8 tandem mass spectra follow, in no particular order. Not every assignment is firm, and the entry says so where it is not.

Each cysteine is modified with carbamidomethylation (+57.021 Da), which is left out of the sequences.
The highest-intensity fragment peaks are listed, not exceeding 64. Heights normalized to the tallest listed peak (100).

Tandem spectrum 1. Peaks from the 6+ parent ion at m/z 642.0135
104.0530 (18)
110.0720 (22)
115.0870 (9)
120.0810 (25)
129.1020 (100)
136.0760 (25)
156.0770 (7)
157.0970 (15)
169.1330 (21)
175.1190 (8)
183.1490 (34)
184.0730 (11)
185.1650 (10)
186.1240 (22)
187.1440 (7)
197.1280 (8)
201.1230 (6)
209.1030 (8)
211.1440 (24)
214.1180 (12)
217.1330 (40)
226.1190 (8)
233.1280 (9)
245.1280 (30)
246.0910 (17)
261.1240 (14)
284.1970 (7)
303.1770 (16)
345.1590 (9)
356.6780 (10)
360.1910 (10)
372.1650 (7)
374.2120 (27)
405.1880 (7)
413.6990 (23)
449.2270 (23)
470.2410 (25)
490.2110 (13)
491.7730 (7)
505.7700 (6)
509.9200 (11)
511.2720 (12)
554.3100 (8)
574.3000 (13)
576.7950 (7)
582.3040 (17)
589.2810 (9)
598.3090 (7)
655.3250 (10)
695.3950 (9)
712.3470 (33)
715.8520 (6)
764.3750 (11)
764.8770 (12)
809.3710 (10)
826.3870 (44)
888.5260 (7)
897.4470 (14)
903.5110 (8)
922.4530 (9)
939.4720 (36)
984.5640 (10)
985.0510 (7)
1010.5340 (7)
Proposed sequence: GVPLYAHISDLAGTKKPYVLPVPFMNVLNGGSHAGGR[+14.0157] [doubtful]
Neutral mass: 3846.037 Da
What each peak is: 104.0530 [imm M], 110.0720 [imm H], 120.0810 [imm F], 129.1020 [a2], 136.0760 [imm Y], 157.0970 [b2], 169.1330 [int. VP-CO], 183.1490 [int. PL-CO], 186.1240 [int. NV-CO], 197.1280 [int. VP], 201.1230 [int. IS], 209.1030 [int. AH], 211.1440 [int. PL], 214.1180 [int. NV], 217.1330 [int. PF-CO], 233.1280 [int. PY-CO], 245.1280 [int. PF], 246.0910 [int. MN], 261.1240 [int. PY], 303.1770 [y3], 345.1590 [int. MNV], 356.6780 [y8 2+], 360.1910 [int. PYV], 372.1650 [int. YAH], 374.2120 [y4], 405.1880 [y9-NH3 2+], 413.6990 [y9 2+], 470.2410 [y10 2+], 490.2110 [int. PFMN], 509.9200 [y15 3+], 511.2720 [y5], 576.7950 [y12 2+], 582.3040 [int. PLYAH], 589.2810 [int. PFMNV], 598.3090 [y6], 655.3250 [y7], 712.3470 [y8], 715.8520 [y14 2+], 764.3750 [y15 2+], 764.8770 [y15 2+ 13C], 809.3710 [y9-NH3], 826.3870 [y9], 922.4530 [y10-NH3], 939.4720 [y10]

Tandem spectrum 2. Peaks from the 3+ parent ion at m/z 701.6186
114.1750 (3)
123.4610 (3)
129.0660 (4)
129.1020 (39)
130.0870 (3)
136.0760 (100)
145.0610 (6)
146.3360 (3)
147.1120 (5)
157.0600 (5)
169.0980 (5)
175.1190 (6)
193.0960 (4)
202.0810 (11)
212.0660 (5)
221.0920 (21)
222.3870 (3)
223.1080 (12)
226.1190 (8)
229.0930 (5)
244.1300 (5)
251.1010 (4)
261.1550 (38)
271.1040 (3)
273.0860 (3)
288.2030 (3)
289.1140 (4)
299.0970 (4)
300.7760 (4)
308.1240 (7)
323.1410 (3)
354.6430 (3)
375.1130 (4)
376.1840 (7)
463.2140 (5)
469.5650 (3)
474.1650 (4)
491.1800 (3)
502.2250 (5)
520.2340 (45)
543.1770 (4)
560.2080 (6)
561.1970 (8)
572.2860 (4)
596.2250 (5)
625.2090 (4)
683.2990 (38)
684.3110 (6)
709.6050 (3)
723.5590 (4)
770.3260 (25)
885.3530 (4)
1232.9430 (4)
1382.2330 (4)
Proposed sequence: YGSSNSYGSSNNNSYGSDNK at M+1 [leaning]; else YGSSNSYGSSNNN[+0.9840]SYGSDNK [doubtful]
Deamidation and a 13C precursor both add about 1 Da.
Neutral mass: 2101.834 Da (M+1 peak)
What each peak is, taking the likeliest candidate: 129.1020 [y1-H2O], 130.0870 [y1-NH3], 136.0760 [imm Y], 145.0610 [int. GS], 147.1120 [y1], 193.0960 [a2], 202.0810 [int. SN], 221.0920 [b2], 223.1080 [y4-H2O 2+], 229.0930 [int. NN], 244.1300 [y2-NH3], 251.1010 [int. SY], 261.1550 [y2], 271.1040 [int. SSN-H2O], 289.1140 [int. SSN], 308.1240 [b3], 376.1840 [y3], 463.2140 [y4], 502.2250 [y5-H2O], 520.2340 [y5], 596.2250 [b6], 683.2990 [y6], 770.3260 [y7]

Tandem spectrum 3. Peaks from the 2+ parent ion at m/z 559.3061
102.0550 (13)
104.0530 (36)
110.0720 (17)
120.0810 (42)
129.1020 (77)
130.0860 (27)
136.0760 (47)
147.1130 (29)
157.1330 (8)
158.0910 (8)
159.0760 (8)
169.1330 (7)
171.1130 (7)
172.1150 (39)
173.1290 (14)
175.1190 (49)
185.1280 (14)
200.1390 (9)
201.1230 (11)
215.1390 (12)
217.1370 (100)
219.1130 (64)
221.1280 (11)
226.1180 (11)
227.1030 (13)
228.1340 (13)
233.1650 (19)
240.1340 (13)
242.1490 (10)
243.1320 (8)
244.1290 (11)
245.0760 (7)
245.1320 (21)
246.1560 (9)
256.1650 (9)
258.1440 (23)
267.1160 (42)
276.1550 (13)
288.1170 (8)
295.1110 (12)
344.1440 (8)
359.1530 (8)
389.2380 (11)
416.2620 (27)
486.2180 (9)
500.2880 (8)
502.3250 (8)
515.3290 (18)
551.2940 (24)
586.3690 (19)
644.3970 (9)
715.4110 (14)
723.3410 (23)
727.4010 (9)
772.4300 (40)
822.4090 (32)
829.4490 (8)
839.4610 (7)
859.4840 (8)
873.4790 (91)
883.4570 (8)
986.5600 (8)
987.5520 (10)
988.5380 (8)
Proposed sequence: not identified
Neutral mass: 1116.598 Da

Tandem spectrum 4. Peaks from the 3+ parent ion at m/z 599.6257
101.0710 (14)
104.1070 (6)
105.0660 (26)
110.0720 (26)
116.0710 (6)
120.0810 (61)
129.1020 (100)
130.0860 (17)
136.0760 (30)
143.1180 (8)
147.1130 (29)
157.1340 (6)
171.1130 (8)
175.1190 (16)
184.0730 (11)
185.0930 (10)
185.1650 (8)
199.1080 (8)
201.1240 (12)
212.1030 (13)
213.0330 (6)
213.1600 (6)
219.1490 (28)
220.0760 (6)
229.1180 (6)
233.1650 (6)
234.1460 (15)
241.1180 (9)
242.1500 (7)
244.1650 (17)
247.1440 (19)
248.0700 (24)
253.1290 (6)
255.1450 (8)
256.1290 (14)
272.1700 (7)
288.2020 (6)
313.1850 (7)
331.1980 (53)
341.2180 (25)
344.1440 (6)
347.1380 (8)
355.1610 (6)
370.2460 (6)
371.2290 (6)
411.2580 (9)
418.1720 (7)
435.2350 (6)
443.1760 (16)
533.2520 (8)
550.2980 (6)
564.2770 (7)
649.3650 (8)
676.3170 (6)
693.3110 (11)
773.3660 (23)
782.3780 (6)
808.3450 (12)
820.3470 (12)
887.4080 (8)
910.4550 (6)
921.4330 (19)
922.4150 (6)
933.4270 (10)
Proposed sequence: KYDLDFKNPE[+14.0157]SDPSK [leaning]; else KYDLDFKNPESD[+14.0157]PSK [doubtful]
Localization is not certain.
Neutral mass: 1795.855 Da
What each peak is, taking the likeliest candidate: 120.0810 [imm F], 129.1020 [y1-H2O], 130.0860 [y1-NH3], 136.0760 [imm Y], 147.1130 [y1], 234.1460 [y2], 313.1850 [y3-H2O], 331.1980 [y3], 344.1440 [int. DLD], 355.1610 [int. NPE[+14.0157]], 443.1760 [int. PE[+14.0157]SD], 533.2520 [y5], 676.3170 [y6], 773.3660 [y7], 782.3780 [b6], 887.4080 [y8], 910.4550 [b7]

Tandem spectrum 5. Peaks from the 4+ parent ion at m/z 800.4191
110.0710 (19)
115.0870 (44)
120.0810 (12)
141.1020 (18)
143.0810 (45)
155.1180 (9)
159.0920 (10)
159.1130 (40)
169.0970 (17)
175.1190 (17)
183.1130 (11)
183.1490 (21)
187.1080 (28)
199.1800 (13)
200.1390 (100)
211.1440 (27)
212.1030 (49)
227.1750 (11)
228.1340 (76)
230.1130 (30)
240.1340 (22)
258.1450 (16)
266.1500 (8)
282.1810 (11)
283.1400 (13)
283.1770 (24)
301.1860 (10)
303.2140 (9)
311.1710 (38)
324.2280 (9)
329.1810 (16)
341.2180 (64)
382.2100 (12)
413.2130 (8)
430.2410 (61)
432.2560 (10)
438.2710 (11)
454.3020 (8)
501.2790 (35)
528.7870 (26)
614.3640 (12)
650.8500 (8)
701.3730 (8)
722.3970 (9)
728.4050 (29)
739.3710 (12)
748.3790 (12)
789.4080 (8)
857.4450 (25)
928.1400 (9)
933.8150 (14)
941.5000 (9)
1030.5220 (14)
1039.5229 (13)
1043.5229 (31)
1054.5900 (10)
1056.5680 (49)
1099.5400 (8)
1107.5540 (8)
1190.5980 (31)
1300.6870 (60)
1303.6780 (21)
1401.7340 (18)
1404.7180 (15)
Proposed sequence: AASVAPLLNFHGGGHLNHTLFWENLAPASR at M+1 [leaning]; else AASVAPLLNFHGGGHLN[+0.9840]HTLFWENLAPASR [doubtful]
Deamidation and a 13C precursor both add about 1 Da.
Neutral mass: 3197.647 Da (M+1 peak)
What each peak is, taking the likeliest candidate: 110.0710 [imm H], 115.0870 [a2], 120.0810 [imm F], 141.1020 [int. AP-CO], 143.0810 [b2], 159.0920 [imm W], 159.1130 [int. SV-CO], 169.0970 [int. AP], 175.1190 [y1], 183.1490 [int. PL-CO], 187.1080 [int. SV], 199.1800 [int. LL-CO], 200.1390 [int. LN-CO], 211.1440 [int. PL], 212.1030 [b3-H2O], 227.1750 [int. LL], 228.1340 [int. LN], 230.1130 [b3], 240.1340 [int. APA], 258.1450 [int. ASV], 282.1810 [int. APL], 301.1860 [a4], 311.1710 [b4-H2O], 324.2280 [int. PLL], 329.1810 [b4], 341.2180 [int. LLN], 382.2100 [b5-H2O], 413.2130 [y4-NH3], 430.2410 [y4], 438.2710 [int. PLLN], 501.2790 [y5], 614.3640 [y6], 722.3970 [int. PLLNFH], 728.4050 [y7], 857.4450 [y8], 1030.5220 [y19-NH3 2+], 1043.5229 [y9], 1107.5540 [y20 2+], 1190.5980 [y10], 1303.6780 [y11], 1404.7180 [y12]

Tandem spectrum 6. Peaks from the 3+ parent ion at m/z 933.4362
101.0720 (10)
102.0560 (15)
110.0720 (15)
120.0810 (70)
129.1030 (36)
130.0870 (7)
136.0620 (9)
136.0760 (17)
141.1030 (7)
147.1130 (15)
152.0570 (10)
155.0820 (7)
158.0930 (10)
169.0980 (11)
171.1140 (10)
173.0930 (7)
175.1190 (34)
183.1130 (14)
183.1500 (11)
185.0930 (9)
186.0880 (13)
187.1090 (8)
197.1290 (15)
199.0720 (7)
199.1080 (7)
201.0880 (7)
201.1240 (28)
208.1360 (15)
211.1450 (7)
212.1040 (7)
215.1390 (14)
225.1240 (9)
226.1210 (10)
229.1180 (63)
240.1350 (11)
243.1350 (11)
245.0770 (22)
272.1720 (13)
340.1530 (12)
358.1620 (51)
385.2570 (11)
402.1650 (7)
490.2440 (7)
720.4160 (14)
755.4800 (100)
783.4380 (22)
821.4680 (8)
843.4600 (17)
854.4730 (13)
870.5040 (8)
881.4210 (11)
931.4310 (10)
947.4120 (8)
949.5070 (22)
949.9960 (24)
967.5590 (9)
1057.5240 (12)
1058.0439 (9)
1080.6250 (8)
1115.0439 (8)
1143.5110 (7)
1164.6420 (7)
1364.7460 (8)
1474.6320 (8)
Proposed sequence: LDEIDSEPDSRFS[+79.9663]EQVDPSLLGLR at M+1 [tentative]; else LDEIDSEPDS[+79.9663]RFSEQVDPSLLGLR at M+1 [doubtful]
Localization is not certain.
Neutral mass: 2797.287 Da (M+1 peak)
What each peak is, taking the likeliest candidate: 101.0720 [imm Q], 102.0560 [imm E], 120.0810 [imm F], 158.0930 [y1-NH3], 171.1140 [int. LG], 175.1190 [y1], 185.0930 [int. PS], 201.1240 [a2], 215.1390 [int. EI-CO], 225.1240 [int. EI-H2O], 229.1180 [b2], 243.1350 [int. EI], 245.0770 [int. DE], 340.1530 [b3-H2O], 358.1620 [b3], 755.4800 [y7], 843.4600 [y15-H3PO4 2+], 870.5040 [y8], 1057.5240 [y19-H3PO4 2+], 1115.0439 [y20-H3PO4 2+]

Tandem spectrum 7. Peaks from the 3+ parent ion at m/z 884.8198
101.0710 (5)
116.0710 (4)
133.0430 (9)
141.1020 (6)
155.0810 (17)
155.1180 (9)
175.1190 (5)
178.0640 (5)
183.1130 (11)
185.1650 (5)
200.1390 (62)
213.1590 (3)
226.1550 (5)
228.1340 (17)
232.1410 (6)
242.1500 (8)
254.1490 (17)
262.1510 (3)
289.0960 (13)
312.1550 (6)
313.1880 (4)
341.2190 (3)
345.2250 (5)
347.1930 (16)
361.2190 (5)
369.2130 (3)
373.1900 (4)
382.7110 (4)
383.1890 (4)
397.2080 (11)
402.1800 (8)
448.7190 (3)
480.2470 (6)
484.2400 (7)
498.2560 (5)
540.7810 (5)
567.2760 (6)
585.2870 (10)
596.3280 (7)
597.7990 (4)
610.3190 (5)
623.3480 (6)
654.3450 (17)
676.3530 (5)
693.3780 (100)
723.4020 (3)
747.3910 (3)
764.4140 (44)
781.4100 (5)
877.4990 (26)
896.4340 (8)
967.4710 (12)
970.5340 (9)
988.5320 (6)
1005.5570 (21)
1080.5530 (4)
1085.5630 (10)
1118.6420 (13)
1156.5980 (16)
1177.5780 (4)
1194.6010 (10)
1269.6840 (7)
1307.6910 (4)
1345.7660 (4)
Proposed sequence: no confident match
Neutral mass: 2651.438 Da

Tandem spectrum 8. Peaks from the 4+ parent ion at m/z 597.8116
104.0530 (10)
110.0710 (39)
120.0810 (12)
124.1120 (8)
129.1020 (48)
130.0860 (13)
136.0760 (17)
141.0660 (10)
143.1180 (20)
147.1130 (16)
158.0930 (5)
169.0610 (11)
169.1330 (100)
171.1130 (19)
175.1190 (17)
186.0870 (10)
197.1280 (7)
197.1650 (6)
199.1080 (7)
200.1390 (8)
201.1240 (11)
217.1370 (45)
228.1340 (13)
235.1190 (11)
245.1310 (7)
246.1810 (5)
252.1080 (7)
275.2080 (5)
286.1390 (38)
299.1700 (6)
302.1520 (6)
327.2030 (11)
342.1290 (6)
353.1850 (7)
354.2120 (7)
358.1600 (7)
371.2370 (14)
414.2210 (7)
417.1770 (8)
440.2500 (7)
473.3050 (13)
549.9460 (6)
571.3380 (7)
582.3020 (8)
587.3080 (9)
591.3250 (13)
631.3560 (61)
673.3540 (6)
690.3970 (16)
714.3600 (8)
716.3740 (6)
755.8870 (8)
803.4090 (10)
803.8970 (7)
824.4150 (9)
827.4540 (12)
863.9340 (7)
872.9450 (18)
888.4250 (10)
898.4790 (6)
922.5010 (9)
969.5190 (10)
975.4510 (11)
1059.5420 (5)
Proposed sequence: LMGLDLPHGGHLSHGYQTPTKK at M+1 [fairly confident]
Intensity explained: 40% | Neutral mass: 2387.217 Da (M+1 peak) | Order taken from the database: L1-M2, L4-L6, G9-S13, G15-T18, P19-T20
What each peak is: 104.0530 [imm M], 110.0710 [imm H], 129.1020 [y1-H2O], 130.0860 [y1-NH3], 136.0760 [imm Y], 147.1130 [y1], 217.1370 [a2], 245.1310 [b2], 252.1080 [int. HGG], 275.2080 [y2], 286.1390 [int. GLD], 302.1520 [b3], 327.2030 [int. PTK], 417.1770 [int. MGLD], 473.3050 [y4], 549.9460 [y15 3+], 582.3020 [y16 3+], 755.8870 [y14 2+], 824.4150 [y15 2+], 863.9340 [y16-H2O 2+], 872.9450 [y16 2+], 922.5010 [y8], 1059.5420 [y9]

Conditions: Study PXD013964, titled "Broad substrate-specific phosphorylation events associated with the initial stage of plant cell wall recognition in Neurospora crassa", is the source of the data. Derived from Neurospora crassa. The digestion used trypsin. Measurements were performed with Q Exactive as the instrument.